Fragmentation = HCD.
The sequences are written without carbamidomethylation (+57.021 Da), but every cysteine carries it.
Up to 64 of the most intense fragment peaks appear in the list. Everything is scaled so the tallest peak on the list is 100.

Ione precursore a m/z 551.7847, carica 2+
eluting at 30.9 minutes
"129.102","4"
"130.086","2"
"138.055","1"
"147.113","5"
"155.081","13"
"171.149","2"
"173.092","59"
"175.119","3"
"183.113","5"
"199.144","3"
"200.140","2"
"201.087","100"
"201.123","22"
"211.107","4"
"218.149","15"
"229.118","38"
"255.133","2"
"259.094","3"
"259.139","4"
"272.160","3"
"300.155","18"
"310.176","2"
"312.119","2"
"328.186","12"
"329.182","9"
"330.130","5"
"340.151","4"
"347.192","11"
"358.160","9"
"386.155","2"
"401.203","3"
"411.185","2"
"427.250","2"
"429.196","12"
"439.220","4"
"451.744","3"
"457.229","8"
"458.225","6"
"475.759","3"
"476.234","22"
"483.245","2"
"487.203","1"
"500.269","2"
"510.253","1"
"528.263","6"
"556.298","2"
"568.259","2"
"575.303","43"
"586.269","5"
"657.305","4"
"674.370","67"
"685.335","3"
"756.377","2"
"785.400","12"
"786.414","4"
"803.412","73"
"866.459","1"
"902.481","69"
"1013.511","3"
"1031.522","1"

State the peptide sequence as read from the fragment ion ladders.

Charge 2+ and m/z 551.7847 put the neutral mass of the precursor at 1101.555 Da.

From a start of water plus a proton (19.018), the y ions read from the C-terminal end:
y1 147.113: +128.095 = K
y2 218.149: +71.036 = A
y3 347.192: +129.043 = E
y4 476.234: +129.042 = E
y5 575.303: +99.069 = V
y6 674.370: +99.067 = V
y7 803.412: +129.042 = E
y8 902.481: +99.069 = V
y9 1031.522: +129.041 = E
Last y ion to MH+: 71.04 = A

b series, read from the N-terminus, beginning at a proton (1.007):
b2 201.087: +200.080 = perhaps A + E (order unknown)
b3 300.155: +99.068 = V
b4 429.196: +129.041 = E
b5 528.263: +99.067 = V
b7 756.377: +228.114 = perhaps D + L/I, or E + V (order unknown)
The last b ion falls 328.17 short of MH+ minus water, which corresponds to an unresolved gap

So the match is AEVEVVEEAK, and its mass works out to 1101.555 Da.

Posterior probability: 99%
Ions assigned:
129.102	y1-H2O
130.086	y1-NH3
147.113	y1
171.149	internal VV-CO
173.092	a2
199.144	internal VV
200.140	y2-H2O
201.087	b2
201.123	y2-NH3
211.107	internal EV-H2O
218.149	y2
229.118	internal EV
259.094	internal EE
272.160	a3
300.155	b3
310.176	internal VEV-H2O
312.119	internal EEA-H2O
328.186	internal VEV
329.182	y3-H2O
330.130	internal EEA
340.151	internal EVE-H2O
347.192	y3
358.160	internal EVE
401.203	a4
411.185	b4-H2O
429.196	b4
451.744	y8++
457.229	internal EVEV
458.225	y4-H2O
476.234	y4
500.269	a5
510.253	b5-H2O
528.263	b5
575.303	y5
674.370	y6
756.377	b7
785.400	y7-H2O
803.412	y7
902.481	y8
1013.511	y9-H2O
1031.522	y9